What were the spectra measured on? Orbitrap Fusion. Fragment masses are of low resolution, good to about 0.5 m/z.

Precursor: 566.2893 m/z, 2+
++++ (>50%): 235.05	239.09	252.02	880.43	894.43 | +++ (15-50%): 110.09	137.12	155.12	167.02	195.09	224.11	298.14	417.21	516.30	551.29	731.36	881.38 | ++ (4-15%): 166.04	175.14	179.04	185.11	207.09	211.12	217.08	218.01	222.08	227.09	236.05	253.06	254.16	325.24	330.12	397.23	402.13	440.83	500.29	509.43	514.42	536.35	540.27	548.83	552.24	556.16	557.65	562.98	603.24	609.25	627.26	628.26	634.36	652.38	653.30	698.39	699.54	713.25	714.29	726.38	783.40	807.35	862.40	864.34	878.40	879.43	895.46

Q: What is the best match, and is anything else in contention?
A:
#1 NHPMTPEAVK(+8), probability 99%

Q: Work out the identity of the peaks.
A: 110.09 = H immonium | 137.12 = y1-H2O | 155.12 = y1 | 224.11 = a2 | 235.05 = b2-NH3 | 252.02 = b2 | 325.24 = y3 | 440.83 = y8 2+ | 509.43 = y9 2+ | 551.29 = y5 | 552.24 = y5 iso1 | 634.36 = y6-H2O | 652.38 = y6 | 653.30 = y6 iso1 | 783.40 = y7 | 807.35 = b7 | 862.40 = y8-H2O | 878.40 = b8 | 880.43 = y8 | 881.38 = y8 iso1

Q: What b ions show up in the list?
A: b2, b7 and b8.

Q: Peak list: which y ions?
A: y1, y3, y5, y6, y7, y8 and y9.